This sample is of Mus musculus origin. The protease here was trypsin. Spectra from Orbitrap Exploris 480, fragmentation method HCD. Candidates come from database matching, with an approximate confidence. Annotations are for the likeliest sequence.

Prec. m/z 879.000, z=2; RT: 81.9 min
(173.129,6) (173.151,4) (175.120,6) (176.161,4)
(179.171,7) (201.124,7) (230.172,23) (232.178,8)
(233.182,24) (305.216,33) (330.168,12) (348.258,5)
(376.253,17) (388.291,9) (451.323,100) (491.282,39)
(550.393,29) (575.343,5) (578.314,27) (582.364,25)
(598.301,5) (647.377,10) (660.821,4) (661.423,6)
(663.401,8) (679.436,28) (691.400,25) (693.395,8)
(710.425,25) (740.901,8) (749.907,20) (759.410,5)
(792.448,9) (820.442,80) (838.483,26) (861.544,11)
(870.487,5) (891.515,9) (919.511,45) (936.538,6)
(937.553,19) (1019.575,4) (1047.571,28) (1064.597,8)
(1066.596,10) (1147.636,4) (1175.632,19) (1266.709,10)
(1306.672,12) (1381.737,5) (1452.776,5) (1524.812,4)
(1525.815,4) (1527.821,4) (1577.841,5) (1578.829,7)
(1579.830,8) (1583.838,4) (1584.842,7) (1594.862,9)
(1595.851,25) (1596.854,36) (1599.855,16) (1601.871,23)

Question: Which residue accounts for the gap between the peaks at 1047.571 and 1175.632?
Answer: The residue mass of glutamine (Q) is 128.059, which matches the gap of 128.061.

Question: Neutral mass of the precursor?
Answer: (m/z − 1.00728) × 2 = 1755.985 Da.

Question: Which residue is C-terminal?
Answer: Lysine (K).

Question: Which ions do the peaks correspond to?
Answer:
173.129 internal SL-CO
201.124 internal SL
305.216 whole tag
330.168 internal SLE
348.258 a1
376.253 b1
451.323 y1
491.282 b2
578.314 b3
582.364 y2
663.401 a4
691.400 b4
693.395 y3-NH3
710.425 y3
792.448 a5
820.442 b5
838.483 y4
870.487 precursor-NH3(2+)
891.515 a6
919.511 b6
937.553 y5
1019.575 a7
1047.571 b7
1066.596 y6
1147.636 a8
1175.632 b8
1266.709 y8
1306.672 b9
1381.737 y9

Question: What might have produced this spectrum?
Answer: [+304.2071]-ADSLEVQQMK[+304.2071]
Est. probability: 0.99

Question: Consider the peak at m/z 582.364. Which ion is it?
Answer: m/z 582.364: y2, the last 2 residues (MK), charge 1+.

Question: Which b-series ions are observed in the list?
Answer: b1, b2, b3, b4, b5, b6, b7, b8 and b9.